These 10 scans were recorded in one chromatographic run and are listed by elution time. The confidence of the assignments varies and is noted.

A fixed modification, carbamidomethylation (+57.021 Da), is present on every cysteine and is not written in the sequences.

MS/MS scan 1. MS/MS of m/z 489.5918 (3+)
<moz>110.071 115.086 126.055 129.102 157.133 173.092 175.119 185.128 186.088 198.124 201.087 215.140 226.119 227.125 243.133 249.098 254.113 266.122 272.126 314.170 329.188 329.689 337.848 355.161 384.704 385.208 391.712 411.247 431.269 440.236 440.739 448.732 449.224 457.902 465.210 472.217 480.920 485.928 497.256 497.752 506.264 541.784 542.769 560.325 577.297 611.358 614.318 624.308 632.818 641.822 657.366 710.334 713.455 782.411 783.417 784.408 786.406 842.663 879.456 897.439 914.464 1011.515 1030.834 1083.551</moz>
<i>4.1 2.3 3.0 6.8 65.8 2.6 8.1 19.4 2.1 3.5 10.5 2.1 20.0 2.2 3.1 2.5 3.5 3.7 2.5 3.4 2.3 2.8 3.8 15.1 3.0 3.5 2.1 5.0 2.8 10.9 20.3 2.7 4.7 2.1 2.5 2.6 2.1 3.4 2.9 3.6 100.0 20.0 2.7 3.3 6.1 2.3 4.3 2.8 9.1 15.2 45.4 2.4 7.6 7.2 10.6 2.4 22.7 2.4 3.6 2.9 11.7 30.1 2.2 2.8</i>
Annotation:
mz,ion
506.264,y8++
157.133,a2
657.366,y5
1011.515,y8
786.406,y6
541.784,y9++
226.119,int(PQ)
185.128,b2
641.822,y11++
355.161,int(PQE)
914.464,y7
201.087,int(EA)
632.818,y11-H2O++
175.119,y1
577.297,y10++
449.224,y7-NH3++
497.752,y8-NH3++
198.124,int(PQ-CO)
254.113,int(EAA-H2O)
385.208,b4
314.170,b3
560.325,y4
243.133,int(IE)
384.704,y6-H2O++
497.256,y8-H2O++
897.439,y7-NH3
431.269,y3
448.732,y7-H2O++
173.092,int(EA-CO)
272.126,int(EAA)
329.188,y5++
215.140,int(IE-CO)
Top candidate: AIEAAPQEPEQKR (confidence 0.99)

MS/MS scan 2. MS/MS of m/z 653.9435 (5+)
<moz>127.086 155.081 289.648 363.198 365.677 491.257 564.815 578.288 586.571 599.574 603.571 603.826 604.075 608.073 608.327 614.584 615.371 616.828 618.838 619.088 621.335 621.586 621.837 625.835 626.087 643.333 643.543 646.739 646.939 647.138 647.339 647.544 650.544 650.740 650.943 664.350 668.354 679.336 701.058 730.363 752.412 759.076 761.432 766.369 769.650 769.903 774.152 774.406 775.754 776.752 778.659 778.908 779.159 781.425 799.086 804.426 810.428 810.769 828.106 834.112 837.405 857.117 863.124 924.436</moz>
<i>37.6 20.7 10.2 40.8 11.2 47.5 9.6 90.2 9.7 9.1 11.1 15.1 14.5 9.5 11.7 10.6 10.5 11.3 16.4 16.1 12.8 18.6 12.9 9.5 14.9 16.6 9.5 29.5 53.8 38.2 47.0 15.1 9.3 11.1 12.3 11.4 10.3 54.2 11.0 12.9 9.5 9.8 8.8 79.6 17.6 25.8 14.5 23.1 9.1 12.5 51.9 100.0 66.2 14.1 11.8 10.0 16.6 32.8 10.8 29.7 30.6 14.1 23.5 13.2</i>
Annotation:
mz,ion
578.288,y5
766.369,y7
679.336,y6
491.257,y4
363.198,y3
127.086,a2
810.769,b22+++ isotope
837.405,y8
834.112,b23+++
863.124,b24+++
155.081,b2
810.428,b22+++
781.425,b21+++
924.436,y9
650.943,prec-NH3^5 2nd isotope
650.740,prec-NH3^5 isotope
615.371,b11++
289.648,y5++
752.412,b20+++
650.544,prec-NH3^5
Top candidate: GPPQRPKLNLKPRSTPKEDDSSASTSQSTR (confidence 0.90)

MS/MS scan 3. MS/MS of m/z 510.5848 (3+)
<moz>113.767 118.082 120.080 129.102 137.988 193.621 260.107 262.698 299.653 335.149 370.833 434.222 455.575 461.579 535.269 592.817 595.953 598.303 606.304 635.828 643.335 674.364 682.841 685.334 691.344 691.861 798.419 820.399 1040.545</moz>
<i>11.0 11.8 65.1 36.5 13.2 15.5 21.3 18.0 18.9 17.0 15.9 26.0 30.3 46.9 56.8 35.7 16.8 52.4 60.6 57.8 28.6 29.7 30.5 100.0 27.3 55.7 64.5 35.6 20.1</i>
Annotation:
mz,ion
685.334,y5
798.419,y6
635.828,y10++
598.303,y4
691.344,y11-NH3++
260.107,b2
299.653,y4++
Top candidate: MQTENKISPYYR (confidence 0.90)
Further peaks fit a co-eluting peptide: FPTHVKDVATVCR [z=3] - y2 335.149, y3 434.222, y4 535.269, y5 606.304, y7 820.399

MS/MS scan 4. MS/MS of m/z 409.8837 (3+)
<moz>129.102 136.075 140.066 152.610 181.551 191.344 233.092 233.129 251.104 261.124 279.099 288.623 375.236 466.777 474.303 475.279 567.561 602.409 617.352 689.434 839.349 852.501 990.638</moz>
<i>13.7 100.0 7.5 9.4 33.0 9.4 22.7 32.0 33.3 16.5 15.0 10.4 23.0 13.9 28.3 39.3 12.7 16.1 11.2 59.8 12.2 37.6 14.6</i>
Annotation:
mz,ion
136.075,imm. Y
689.434,y6
475.279,y8++
852.501,y7
251.104,a2
233.129,int(PY-CO)
474.303,y4
375.236,y3
261.124,int(PY)
279.099,b2
Top candidate: YDPYSKVLSR (confidence 0.99)

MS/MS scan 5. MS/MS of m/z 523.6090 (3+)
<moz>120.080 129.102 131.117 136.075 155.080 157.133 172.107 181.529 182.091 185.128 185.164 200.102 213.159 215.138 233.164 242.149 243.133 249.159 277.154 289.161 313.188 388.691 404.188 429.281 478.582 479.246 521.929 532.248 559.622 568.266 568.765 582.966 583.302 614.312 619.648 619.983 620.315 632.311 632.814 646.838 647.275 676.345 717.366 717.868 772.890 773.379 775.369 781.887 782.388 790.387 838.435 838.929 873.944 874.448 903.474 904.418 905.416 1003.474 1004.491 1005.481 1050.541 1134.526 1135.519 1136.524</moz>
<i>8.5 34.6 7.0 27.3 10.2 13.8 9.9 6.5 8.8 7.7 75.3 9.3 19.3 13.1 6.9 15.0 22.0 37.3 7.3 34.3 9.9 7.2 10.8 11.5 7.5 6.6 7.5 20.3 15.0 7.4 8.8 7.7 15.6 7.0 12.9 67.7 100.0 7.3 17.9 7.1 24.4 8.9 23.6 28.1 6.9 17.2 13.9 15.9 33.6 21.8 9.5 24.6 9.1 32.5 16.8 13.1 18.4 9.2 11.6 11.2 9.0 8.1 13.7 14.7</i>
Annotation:
mz,ion
249.159,a2
129.102,y1-H2O
136.075,imm. Y
790.387,y7
903.474,y8
429.281,y4
1050.541,y9
676.345,y6
120.080,imm. F
277.154,b2
646.838,y11++
Top candidate: YIELFLNSCPKGK (confidence 0.90)
Further peaks fit a co-eluting peptide: VLQALEGLKMVEKDQDGGR [z=4] - b2 213.159, y3 289.161, y4 404.188, y5 532.248, y6 647.275, y7 775.369, y8 904.418, y9 1003.474, y10 1134.526

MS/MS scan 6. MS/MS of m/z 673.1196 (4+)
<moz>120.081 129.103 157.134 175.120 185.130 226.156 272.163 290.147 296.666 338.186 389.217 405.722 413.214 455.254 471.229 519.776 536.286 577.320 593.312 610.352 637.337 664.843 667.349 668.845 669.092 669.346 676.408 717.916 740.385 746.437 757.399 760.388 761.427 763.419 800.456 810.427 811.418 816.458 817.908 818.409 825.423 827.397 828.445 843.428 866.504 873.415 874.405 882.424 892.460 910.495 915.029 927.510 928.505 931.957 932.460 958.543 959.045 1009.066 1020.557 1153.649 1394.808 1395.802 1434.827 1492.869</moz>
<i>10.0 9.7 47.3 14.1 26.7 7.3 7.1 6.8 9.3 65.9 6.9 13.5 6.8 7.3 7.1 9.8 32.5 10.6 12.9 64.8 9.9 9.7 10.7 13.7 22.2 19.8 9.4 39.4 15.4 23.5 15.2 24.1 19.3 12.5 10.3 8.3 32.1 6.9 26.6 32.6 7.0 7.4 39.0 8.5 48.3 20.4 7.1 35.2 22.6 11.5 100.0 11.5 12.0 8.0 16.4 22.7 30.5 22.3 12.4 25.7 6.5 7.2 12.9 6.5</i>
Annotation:
mz,ion
915.029,y16++
338.186,y2
610.352,y16+++
866.504,y15++
157.134,a2
717.916,y12++
959.045,y17++ isotope
185.130,b2
1153.649,y9
746.437,b23+++
958.543,y17++
1009.066,y18++
761.427,y13++
175.120,y1
1434.827,y12
928.505,y7
910.495,y7-H2O
577.320,y9++
637.337,y5
843.428,b10-H2O
226.156,int(PK)
272.163,b3
Top candidate: ALSSGGSITSPPLSPALPKYKLADYR (confidence 0.99)

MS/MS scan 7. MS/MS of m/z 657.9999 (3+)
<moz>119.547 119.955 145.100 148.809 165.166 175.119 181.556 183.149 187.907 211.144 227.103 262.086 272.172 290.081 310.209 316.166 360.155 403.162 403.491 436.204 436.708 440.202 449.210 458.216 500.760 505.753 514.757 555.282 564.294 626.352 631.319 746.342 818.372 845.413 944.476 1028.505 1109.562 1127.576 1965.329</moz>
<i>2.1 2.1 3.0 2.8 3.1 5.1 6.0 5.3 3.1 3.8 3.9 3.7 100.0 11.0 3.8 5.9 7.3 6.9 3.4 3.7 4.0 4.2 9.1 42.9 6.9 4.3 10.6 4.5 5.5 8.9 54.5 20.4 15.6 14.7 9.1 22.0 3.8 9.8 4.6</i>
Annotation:
mz,ion
272.172,y2
631.319,y5
458.216,b8++
1028.505,b9
746.342,y6
818.372,b7
845.413,y7
290.081,b2
514.757,b9++
1127.576,b10
449.210,b8-H2O++
944.476,y8
360.155,int(DPF)
403.162,b3
316.166,y5++
564.294,b10++
183.149,int(PI-CO)
175.119,y1
555.282,b10-H2O++
505.753,b9-H2O++
227.103,int(EP)
211.144,int(PI)
1109.562,b10-H2O
262.086,a2
Top candidate: CEIKGTEPIVVDPFDPR (confidence 0.99)

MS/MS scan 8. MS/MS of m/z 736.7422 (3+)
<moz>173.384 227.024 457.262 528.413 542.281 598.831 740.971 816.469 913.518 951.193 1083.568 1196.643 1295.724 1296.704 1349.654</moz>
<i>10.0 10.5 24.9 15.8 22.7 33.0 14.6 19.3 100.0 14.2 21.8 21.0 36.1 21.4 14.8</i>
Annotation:
mz,ion
913.518,y9
1295.724,b11
598.831,b10++
457.262,y9++
542.281,b9++
1083.568,b9
1196.643,b10
816.469,y8
Top candidate: KWRPIASDEIVPGDIVSIGR (confidence 0.60)

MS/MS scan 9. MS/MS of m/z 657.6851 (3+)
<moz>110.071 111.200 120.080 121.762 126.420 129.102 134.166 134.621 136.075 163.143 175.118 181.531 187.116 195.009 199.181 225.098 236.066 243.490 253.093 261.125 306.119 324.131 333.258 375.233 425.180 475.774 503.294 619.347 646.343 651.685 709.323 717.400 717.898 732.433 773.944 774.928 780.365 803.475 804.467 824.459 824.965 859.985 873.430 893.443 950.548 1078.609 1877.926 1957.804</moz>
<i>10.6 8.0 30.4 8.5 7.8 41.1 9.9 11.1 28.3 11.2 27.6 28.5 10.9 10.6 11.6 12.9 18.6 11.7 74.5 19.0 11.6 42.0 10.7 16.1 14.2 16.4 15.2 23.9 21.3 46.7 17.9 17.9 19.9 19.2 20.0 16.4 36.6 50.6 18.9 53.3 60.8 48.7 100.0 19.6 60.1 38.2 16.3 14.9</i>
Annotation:
mz,ion
253.093,b2
824.965,y15++ isotope
950.548,y8
824.459,y15++
803.475,y7
859.985,y16++
651.685,prec-H2O+++
324.131,b3
1078.609,y9
780.365,b8
120.080,imm. F
175.118,y1
619.347,y17+++
773.944,y14++
717.898,y13++ isotope
893.443,b9
732.433,y6
709.323,b7
717.400,y13++
475.774,y8++
375.233,y3
503.294,y4
425.180,b4
225.098,a2
306.119,b3-H2O
110.071,imm. H
Top candidate: DHATLNGALQFATKQLSR (confidence 0.99)

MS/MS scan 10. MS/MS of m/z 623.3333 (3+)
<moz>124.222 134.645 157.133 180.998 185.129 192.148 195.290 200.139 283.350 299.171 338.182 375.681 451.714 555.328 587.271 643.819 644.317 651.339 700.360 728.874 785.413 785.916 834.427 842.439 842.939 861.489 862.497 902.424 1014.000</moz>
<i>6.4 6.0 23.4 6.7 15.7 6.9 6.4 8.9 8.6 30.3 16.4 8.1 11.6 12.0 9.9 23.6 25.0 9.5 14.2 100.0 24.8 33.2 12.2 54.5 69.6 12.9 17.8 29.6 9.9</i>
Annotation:
mz,ion
728.874,y13++
842.939,y15++ isotope
842.439,y15++
785.916,y14++ isotope
299.171,b3
902.424,y8
644.317,y11++ isotope
785.413,y14++
643.819,y11++
157.133,a2
185.129,b2
700.360,y12++
451.714,y8++
587.271,y10++
Top candidate: ALNLGILRDPGSEIEDR (confidence 0.90)

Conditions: The sample was obtained from Homo sapiens. The study asks whether N-terminal cysteine proteins are acetylated by NatA or oxidised by the oxygen-sensing enzyme ADO. Here, FLAG-tagged JunB was immunoprecipitated from ADO knockout HAP1 cells treated with control siRNA or siRNA against NAA10 or NAA20, with two biological replicates each. The JunB N-terminal acetylation status was then determined by LC-MS/MS. Conditions of this sample: strain: HAP1; material: cells; genotype: ADO knockout, transfected with JUNB-FLAG plasmid; health: chronic myelogenous leukemia derived cell line; treatment: non-targeting control siRNA; dose: 25 nM siRNA; medium: IMDM; extract: JUNB-FLAG immunoprecipitation (Flag-Trap), Arg-C digest. Run on Orbitrap Eclipse, fragmented with HCD.